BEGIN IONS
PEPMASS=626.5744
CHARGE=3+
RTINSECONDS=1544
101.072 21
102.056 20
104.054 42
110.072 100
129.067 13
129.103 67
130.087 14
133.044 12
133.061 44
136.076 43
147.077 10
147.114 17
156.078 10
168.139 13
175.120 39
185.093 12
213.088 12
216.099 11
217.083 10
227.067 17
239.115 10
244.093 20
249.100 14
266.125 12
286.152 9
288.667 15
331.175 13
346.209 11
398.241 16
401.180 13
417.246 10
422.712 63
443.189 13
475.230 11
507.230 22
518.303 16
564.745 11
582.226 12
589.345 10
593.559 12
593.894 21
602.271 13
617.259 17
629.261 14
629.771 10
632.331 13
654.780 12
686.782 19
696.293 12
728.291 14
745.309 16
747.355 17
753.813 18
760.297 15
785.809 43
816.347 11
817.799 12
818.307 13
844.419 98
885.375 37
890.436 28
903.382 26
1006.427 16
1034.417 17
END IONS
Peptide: DQDM(ox)DEDYNREM(ox)ER
Conf.: very strong, 99%
Alternative assignments: n/a
PTMs: oxidation on M4 and oxidation on M12
Elemental formula: C71H108N22O34S2
Calculated mass: 1876.6840 Da
Share of listed intensity explained: 29%
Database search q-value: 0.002
Taxon: Homo sapiens
Precursor neutral mass: 1876.701 Da
Order not fixed by the main ion series: D1-Q2, Y8-E13
Fragment assignments:
  175.12 y1
  507.23 y7^2
  564.75 y8^2
  629.26 y9^2
  686.78 y10^2
  760.30 y11^2
  817.80 y12^2
  244.09 b2
  286.15 y2-H2O
  475.23 y7-CH4SO^2
  654.78 y10-CH4SO^2
  785.81 y12-CH4SO^2
  227.07 b2-NH3
  216.10 a2
  101.07 Q immonium
  102.06 E immonium
  104.05 M immonium
  136.08 Y immonium
  818.31 y12^2 13C

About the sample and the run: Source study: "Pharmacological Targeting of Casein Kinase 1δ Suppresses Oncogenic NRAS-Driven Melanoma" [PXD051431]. Source species: Homo sapiens. Recorded for this sample: strain: SK-MEL-103; material: cells; treatment: bait: FLAG-S-NRAS Q61R; extract: tandem affinity purification (anti-FLAG then S-protein). The protein sample was treated with trypsin for digestion. Mass spectrometer: Q Exactive. Fragmentation method: HCD.